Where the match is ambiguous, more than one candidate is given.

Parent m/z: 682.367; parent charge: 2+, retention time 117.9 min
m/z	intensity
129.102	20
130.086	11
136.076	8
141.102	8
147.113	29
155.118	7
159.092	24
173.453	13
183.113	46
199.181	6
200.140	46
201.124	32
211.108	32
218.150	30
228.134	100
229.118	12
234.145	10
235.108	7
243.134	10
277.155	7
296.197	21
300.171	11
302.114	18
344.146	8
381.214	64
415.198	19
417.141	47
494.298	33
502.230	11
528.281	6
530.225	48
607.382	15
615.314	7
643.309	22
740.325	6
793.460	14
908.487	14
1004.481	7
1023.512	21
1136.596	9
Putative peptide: LNIDDWLIYAK
Estimated probability: 99%
PTMs: none
Chemical formula: C65H98N14O18
Theoretical neutral mass: 1362.7184 Da
Backbone bonds with an ion: 9 of 10
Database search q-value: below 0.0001
Protein: Organic solvent tolerance protein OstA (HMPREF0397_0253, D5RAL8)
Position in protein: 275-285
Organism: Fusobacterium nucleatum
Annotated peaks: y1-H2O = 129.102, y1-NH3 = 130.086, Y immonium = 136.076, y1 = 147.113, W immonium = 159.092, a2 = 200.140, y2-NH3 = 201.124, b2-NH3 = 211.108, y2 = 218.150, b2 = 228.134, internal ID = 229.118, internal YA = 235.108, internal IY = 277.155, internal WL = 300.171, internal DW = 302.114, internal IDD = 344.146, y3 = 381.214, internal DWL = 415.198, internal DDW = 417.141, y4 = 494.298, internal DWLI = 528.281, internal IDDW = 530.225, y5 = 607.382, b6-NH3 = 740.325, y6 = 793.460, y7 = 908.487, y8 = 1023.512, y9 = 1136.596

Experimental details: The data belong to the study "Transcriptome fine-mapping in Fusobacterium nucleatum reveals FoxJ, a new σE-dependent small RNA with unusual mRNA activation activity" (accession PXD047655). The specimen is from Fusobacterium nucleatum subsp. nucleatum ATCC 23726. Sample conditions: strain: ATCC 23726; material: cells; genome: NZ_CP028109.1. The digestion used trypsin. The peptide ions were fragmented by HCD; the mass spectrometer was Orbitrap Fusion.